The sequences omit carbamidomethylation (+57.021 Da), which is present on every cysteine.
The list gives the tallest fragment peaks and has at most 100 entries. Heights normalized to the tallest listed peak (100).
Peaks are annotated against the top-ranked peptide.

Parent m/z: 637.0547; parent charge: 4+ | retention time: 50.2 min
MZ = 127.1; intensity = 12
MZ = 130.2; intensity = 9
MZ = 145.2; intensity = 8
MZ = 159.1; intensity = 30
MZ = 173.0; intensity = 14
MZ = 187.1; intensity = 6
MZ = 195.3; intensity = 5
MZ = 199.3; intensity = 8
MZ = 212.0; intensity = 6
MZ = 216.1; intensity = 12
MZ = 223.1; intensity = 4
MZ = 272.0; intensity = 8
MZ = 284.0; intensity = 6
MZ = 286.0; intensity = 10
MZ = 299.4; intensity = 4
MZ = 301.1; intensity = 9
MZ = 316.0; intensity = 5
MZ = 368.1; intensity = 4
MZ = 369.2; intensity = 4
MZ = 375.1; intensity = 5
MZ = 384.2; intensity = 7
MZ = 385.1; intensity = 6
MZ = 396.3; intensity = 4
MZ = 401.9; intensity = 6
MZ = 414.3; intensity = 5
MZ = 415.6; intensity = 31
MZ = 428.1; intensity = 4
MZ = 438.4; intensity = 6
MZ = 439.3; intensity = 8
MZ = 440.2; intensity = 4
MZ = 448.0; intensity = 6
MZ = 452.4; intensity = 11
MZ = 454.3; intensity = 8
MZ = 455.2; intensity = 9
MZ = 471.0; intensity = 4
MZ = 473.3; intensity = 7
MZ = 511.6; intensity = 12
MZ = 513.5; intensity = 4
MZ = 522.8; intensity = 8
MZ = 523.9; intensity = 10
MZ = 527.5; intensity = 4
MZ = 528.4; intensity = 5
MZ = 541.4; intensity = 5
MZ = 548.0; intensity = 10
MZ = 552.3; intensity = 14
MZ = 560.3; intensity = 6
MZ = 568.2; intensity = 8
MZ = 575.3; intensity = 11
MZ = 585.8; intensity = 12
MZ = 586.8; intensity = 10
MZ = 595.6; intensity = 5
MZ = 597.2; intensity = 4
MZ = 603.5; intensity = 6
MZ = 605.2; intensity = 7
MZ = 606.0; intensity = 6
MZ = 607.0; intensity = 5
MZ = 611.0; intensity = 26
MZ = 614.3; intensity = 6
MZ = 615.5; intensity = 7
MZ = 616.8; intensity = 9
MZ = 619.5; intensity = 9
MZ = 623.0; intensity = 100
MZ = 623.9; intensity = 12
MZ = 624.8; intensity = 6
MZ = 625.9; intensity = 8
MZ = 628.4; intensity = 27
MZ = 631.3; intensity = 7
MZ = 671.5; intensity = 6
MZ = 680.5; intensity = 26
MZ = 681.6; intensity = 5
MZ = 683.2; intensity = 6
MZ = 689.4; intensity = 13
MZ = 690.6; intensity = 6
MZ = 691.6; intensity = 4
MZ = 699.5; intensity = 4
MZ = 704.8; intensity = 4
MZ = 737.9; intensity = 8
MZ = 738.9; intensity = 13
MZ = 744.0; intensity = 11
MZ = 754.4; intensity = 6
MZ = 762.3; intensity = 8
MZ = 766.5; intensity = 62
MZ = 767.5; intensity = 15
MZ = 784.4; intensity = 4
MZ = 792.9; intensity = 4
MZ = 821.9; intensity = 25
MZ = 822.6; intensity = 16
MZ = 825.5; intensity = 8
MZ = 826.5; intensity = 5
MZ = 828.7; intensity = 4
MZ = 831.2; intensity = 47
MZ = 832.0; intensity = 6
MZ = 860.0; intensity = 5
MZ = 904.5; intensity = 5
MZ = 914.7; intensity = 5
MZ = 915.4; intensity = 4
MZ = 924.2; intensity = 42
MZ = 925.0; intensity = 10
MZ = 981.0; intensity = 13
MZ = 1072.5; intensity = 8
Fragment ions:
623.0 y10++
766.5 y13++
831.2 y14++
924.2 y15++
159.1 W immonium
680.5 y11++
821.9 b15++ or y14-H2O++
552.3 y4
173.0 b2
689.4 y5
981.0 y16++
511.6 y13+++
455.2 b5-H2O
301.1 b3
1072.5 y18++
737.9 y12++
439.3 y3
473.3 b5
384.2 b4-H2O
690.6 y5 13C
904.5 y7
699.5 b7
Peptide candidates:
1. GDQTAIIWEGDDPNESKHITYR [very high, 99%]
Chemical formula: C110H165N31O39 | Calculated mass: 2544.1881 Da | Mass error: +0.6 ppm | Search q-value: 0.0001 | Organism: Methylorubrum extorquens | Neutral mass: 2544.190 Da | Residues whose order the peaks leave open: G1-D2, P13-E15, S16-K17, T20-R22

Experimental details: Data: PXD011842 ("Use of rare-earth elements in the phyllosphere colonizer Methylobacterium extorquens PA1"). The sample originates from Methylorubrum extorquens PA1. The sample: strain: PA1; material: bacterial cells; setting: in planta (Arabidopsis thaliana phyllosphere). Digestion: trypsin. Spectra from Orbitrap Fusion, fragmentation method HCD. Fragment tolerance: 0.5 m/z.